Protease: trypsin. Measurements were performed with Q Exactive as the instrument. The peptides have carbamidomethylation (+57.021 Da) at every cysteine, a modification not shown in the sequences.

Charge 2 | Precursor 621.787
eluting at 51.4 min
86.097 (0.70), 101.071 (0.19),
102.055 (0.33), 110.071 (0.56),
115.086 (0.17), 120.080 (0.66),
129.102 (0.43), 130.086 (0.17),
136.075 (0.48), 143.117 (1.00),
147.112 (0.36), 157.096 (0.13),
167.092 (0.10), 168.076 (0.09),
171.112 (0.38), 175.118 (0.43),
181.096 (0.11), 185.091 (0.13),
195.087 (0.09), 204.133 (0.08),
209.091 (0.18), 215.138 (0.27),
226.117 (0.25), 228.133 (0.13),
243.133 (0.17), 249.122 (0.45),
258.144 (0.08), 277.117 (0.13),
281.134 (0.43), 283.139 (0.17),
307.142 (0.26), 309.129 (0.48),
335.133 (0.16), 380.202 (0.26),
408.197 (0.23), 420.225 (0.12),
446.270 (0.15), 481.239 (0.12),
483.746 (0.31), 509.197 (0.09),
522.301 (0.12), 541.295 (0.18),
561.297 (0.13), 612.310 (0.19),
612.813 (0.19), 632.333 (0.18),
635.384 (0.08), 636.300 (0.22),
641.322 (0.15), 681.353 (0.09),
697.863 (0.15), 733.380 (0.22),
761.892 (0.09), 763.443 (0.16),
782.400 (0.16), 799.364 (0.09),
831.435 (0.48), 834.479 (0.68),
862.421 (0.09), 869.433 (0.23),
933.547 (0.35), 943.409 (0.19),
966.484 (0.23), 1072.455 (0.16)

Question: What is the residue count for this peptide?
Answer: 11 amino acid residues.

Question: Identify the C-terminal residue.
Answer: Lysine (K).

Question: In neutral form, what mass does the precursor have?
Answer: From (m/z − 1.00728) × 2 we get 1241.559 Da.

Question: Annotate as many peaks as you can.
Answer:
147.112: y1 +K
307.142: y2 +C
420.225: y3 +L
636.300: y5 +SE
799.364: y6 +Y
943.409: y8 +GS
1072.455: y9 +E
171.112: b2 +GI
129.102: y1-H2O
130.086: y1-NH3
143.117: a2
86.097: imm L/I
102.055: imm E
136.075: imm Y

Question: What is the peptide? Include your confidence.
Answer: GIEGSYSELCK
Est. probability: 99%
Apparently also in the isolation window: GGGHVAQIYAIR (2+, m/z 621.34): y1 175.118, b4 309.129, b5 408.197, y4 522.301, y5 635.384, y6 763.443, y7 834.479, y8 933.547